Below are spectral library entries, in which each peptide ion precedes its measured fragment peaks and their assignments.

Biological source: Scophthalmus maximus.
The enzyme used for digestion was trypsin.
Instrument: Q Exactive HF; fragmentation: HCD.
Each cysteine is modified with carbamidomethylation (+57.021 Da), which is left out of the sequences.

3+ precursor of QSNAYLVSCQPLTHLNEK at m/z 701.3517
110.072	12	imm. H
120.081	20	?
129.102	16	y1-H2O
133.043	13	imm. C(cam)
136.076	23	imm. Y
145.098	12	?
147.113	14	y1
173.093	11	?
175.119	10	?
180.102	23	?
187.144	36	internal LT-CO
188.104	13	a2
197.129	10	internal LT-H2O
215.138	21	internal LT
216.099	16	b2
227.176	10	?
248.071	11	internal SC
261.127	20	?
277.156	13	internal YL
313.114	48	b3-NH3
375.170	14	?
384.151	45	b4-NH3
390.200	10	y3
446.245	12	?
474.239	22	?
476.267	16	y8²⁺
502.193	13	?
503.287	11	y4
516.276	17	?
531.287	13	y9-H2O²⁺
546.234	10	b5-H2O
547.216	17	b5-NH3
603.306	10	?
620.310	10	y10²⁺
629.324	20	?
640.343	18	y5
659.316	17	b6-H2O
660.301	16	b6-NH3
663.828	41	y11²⁺
670.311	10	?
691.850	10	?
692.340	12	?
692.839	13	?
695.349	27	parent-H2O³⁺
713.361	36	y12²⁺
741.387	25	y6
758.378	24	b7-H2O
769.905	40	y13²⁺
784.386	14	?
815.389	54	?
851.430	34	y14²⁺
859.397	11	?
924.447	11	?
928.473	59	?
944.977	20	?
951.526	100	y8
1027.535	10	?
1039.477	15	?
1062.559	12	y9-NH3
1079.583	11	y9
1141.584	32	?
1174.533	9	?
1186.540	14	?
1326.651	29	y11
Estimated probability: 99%

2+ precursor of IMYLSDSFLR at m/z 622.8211
111.170	4	?
111.281	2	?
120.081	4	imm. F
124.112	1	?
129.102	2	?
130.086	1	?
136.076	23	imm. Y
147.113	3	?
169.115	1	?
169.134	39	?
173.129	2	internal LS-CO
175.119	5	y1
187.144	1	?
201.123	17	internal LS
217.137	69	a2
217.165	2	?
228.106	1	?
229.118	7	?
245.132	39	b2
247.109	2	?
249.160	12	internal YL-CO
258.144	1	?
267.116	6	internal MY-CO
275.172	2	?
277.155	6	internal YL
295.111	4	internal MY
312.153	1	?
330.167	1	?
363.173	2	?
388.255	2	?
393.226	1	?
408.196	12	b3
409.191	2	?
498.255	1	?
501.336	2	?
522.304	15	y4
523.300	2	?
620.308	1	y5-NH3
627.391	2	?
637.328	10	y5
655.315	4	?
685.383	1	?
706.359	1	?
707.346	2	?
724.362	60	y6
728.468	4	?
768.404	4	?
827.541	2	?
837.446	42	y7
840.483	2	?
914.573	5	?
931.468	2	?
933.493	1	?
965.505	1	?
969.535	1	?
982.499	2	y8-H2O
983.495	3	?
1000.511	100	y8
1001.240	2	?
1001.787	1	?
1015.624	6	?
1016.613	3	?
1045.512	3	?
1131.547	19	y9
Estimated probability: 99%

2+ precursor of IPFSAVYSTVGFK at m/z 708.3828
110.071	23	?
120.081	61	imm. F
129.102	31	y1-H2O
130.086	14	y1-NH3
136.076	48	imm. Y
147.113	29	y1
171.113	10	internal AV
173.128	16	internal TV-CO
175.119	28	?
183.149	68	a2
185.165	12	?
199.180	22	?
201.123	21	internal TV
211.144	47	b2
215.139	10	?
217.133	59	internal PF-CO
227.175	10	?
230.114	16	?
245.128	39	internal PF
329.195	12	?
332.160	16	internal PFS
351.203	21	y3
385.186	13	?
403.199	16	internal PFSA
428.289	21	?
502.263	14	internal PFSAV
517.262	16	?
521.251	37	?
571.277	13	?
594.825	19	?
595.328	51	?
620.316	31	?
638.351	20	y6
642.837	11	y12-H2O²⁺
643.338	20	?
649.333	12	?
651.841	70	y12²⁺
684.360	10	?
692.368	13	?
693.375	20	?
699.865	10	parent-NH3²⁺
733.403	40	?
762.416	11	?
801.412	55	y7
846.485	38	?
848.461	18	?
849.449	14	?
850.465	20	?
890.475	13	?
900.485	33	y8
901.475	22	?
945.553	26	?
961.504	18	?
971.523	37	y9
978.505	25	?
979.515	27	?
1058.554	100	y10
1074.594	13	?
1116.604	14	?
1131.612	23	?
1188.638	16	?
1189.638	38	?
1205.618	57	y11
1302.674	18	y12
Estimated probability: 99%

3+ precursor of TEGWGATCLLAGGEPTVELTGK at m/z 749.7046
110.071	8	?
120.081	21	?
129.102	12	y1-H2O
133.043	8	imm. C(cam)
136.075	21	?
147.113	15	y1
159.091	11	imm. W
171.113	7	?
175.119	9	?
186.087	10	internal AGG
187.071	11	internal EG
203.102	20	a2
204.133	11	y2
217.134	7	?
231.097	17	b2
244.093	10	internal GGE
245.129	7	?
288.119	7	b3
305.182	10	y3
315.128	11	internal AGGE
356.128	6	?
373.190	12	?
377.661	9	?
418.268	12	y4
422.743	58	y8²⁺
423.164	8	?
427.216	9	internal EPTV
443.206	12	?
470.226	7	?
488.710	7	?
547.315	16	y5
584.246	8	b6-H2O
602.260	9	b6
646.381	7	y6
685.292	7	b7-H2O
717.886	14	?
718.390	16	?
741.373	10	?
747.434	14	y7
772.329	13	?
828.436	7	?
844.481	100	y8
845.319	8	b8-H2O
863.332	20	b8
864.347	10	?
918.467	13	?
948.431	7	?
957.482	11	?
958.405	21	b9-H2O
959.420	11	?
973.518	10	y9
976.418	33	b9
1028.518	18	?
1029.499	8	?
1030.544	19	y10
1071.502	8	b10-H2O
1087.563	70	y11
1089.550	19	?
1090.529	11	?
1127.591	7	?
1158.601	46	y12
1160.589	14	?
1271.681	10	y13
1273.660	6	?
Estimated probability: 99%